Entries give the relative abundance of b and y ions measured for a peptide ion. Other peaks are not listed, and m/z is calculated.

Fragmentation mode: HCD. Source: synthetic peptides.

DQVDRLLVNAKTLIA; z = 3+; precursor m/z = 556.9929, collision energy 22
    1053.569 (int. 9) [b9]
    942.598 (int. 6) [y9]
    939.526 (int. 20) [b8]
    840.457 (int. 26) [b7]
    829.514 (int. 23) [y8]
    790.462 (int. 23) [b14++]
    733.920 (int. 12) [b13++]
    730.446 (int. 22) [y7]
    727.373 (int. 16) [b6]
    713.443 (int. 100) [y13++]
    677.378 (int. 2) [b12++]
    663.909 (int. 28) [y12++]
    616.403 (int. 4) [y6]
    614.289 (int. 3) [b5]
    606.395 (int. 2) [y11++]
    471.803 (int. 2) [y9++]
    470.267 (int. 8) [b8++]
    420.732 (int. 15) [b7++]
    415.261 (int. 5) [y8++]
    365.727 (int. 1) [y7++]
    364.190 (int. 9) [b6++]
    343.161 (int. 6) [b3]
    307.648 (int. 2) [b5++]
    244.093 (int. 40) [b2]
    203.139 (int. 2) [y2]

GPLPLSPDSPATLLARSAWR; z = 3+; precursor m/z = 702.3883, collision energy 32
    976.042 (int. 10) [y18++]
    919.500 (int. 100) [y17++]
    870.973 (int. 28) [y16++]
    814.431 (int. 87) [y15++]
    770.915 (int. 84) [y14++]
    722.389 (int. 7) [y13++]
    664.875 (int. 46) [y12++]
    621.359 (int. 6) [y11++]
    565.334 (int. 2) [b6]
    478.302 (int. 3) [b5]
    365.218 (int. 2) [b4]
    268.166 (int. 11) [b3]
    175.119 (int. 5) [y1]
    155.081 (int. 33) [b2]

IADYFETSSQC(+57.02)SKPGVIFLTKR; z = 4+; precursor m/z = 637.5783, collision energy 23
    1043.043 (int. 20) [y18++]
    1030.641 (int. 13) [y9]
    969.509 (int. 49) [y17++]
    904.988 (int. 66) [y16++]
    854.464 (int. 43) [y15++]
    812.074 (int. 42) [y21+++]
    810.948 (int. 31) [y14++]
    788.395 (int. 76) [y20+++]
    767.432 (int. 16) [y13++]
    750.053 (int. 34) [y19+++]
    703.403 (int. 30) [y12++]
    695.698 (int. 100) [y18+++]
    664.414 (int. 18) [y5]
    646.675 (int. 44) [y17+++]
    623.388 (int. 7) [y11++]
    610.287 (int. 11) [b5]
    603.661 (int. 46) [y16+++]
    579.872 (int. 5) [y10++]
    569.979 (int. 20) [y15+++]
    540.968 (int. 8) [y14+++]
    517.346 (int. 9) [y4]
    515.824 (int. 21) [y9++]
    511.957 (int. 4) [y13+++]
    463.219 (int. 11) [b4]
    404.262 (int. 7) [y3]
    389.253 (int. 7) [y6++]
    332.711 (int. 6) [y5++]
    303.214 (int. 3) [y2]
    300.155 (int. 62) [b3]
    185.128 (int. 72) [b2]
    175.119 (int. 10) [y1]